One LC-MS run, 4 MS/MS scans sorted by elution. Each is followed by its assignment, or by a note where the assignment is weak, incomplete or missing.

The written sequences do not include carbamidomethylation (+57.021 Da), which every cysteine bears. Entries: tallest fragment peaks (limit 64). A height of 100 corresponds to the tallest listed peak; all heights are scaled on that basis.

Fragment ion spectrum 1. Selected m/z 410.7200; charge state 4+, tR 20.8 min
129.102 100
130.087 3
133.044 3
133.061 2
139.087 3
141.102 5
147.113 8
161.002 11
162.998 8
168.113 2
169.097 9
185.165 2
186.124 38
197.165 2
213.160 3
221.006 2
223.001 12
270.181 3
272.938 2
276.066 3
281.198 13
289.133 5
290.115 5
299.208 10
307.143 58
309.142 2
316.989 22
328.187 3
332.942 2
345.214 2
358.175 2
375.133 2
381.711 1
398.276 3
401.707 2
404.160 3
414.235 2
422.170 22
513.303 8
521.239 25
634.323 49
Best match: unassigned
Part of the spectrum fits: GKLVDCK, 2+, precursor 410.22. Ions: 147.113 is y1+, 186.124 is b2+, 299.208 is b3+, 307.143 is y2+, 398.276 is b4+, 422.170 is y3+, 513.303 is b5+, 521.239 is y4+, 634.323 is y5+

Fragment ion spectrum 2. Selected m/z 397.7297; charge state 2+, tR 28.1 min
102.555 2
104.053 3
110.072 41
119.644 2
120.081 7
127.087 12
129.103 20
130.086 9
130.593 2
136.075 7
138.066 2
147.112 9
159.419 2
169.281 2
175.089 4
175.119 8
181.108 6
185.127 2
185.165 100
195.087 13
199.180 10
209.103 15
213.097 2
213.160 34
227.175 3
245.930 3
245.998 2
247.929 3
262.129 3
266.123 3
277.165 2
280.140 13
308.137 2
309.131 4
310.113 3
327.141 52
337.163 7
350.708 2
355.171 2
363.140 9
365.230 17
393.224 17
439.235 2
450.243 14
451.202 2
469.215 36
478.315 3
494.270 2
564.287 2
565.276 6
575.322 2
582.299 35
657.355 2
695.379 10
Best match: no confident match

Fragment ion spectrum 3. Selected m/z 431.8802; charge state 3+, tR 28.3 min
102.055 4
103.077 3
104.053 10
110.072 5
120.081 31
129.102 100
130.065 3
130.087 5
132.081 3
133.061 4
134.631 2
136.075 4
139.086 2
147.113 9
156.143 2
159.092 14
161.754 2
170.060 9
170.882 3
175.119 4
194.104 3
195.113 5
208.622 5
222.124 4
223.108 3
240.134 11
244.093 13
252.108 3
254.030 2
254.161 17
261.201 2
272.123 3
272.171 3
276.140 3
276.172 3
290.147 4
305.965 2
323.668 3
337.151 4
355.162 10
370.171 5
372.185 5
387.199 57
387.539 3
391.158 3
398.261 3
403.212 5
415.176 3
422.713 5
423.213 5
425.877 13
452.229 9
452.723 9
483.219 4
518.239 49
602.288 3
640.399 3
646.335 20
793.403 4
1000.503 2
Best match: no peptide assigned

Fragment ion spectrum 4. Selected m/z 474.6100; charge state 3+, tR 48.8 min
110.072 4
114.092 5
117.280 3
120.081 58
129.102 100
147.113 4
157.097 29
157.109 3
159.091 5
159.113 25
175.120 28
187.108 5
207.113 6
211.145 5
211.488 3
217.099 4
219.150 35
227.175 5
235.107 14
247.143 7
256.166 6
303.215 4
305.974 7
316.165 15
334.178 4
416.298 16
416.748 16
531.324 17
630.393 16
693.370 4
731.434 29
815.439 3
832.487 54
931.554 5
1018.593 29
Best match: unassigned

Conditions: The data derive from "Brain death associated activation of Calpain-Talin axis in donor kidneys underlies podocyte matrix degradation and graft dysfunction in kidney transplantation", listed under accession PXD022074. The sample is from Homo sapiens. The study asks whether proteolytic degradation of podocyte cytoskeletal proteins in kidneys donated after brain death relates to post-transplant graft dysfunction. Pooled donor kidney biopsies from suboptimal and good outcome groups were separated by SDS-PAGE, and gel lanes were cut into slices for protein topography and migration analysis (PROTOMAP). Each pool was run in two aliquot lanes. Conditions of this sample: run type: fraction series; material: kidney cortex biopsy, pooled; fraction: gel slice 18. Protease for the digest: trypsin. Recorded on Q Exactive HF.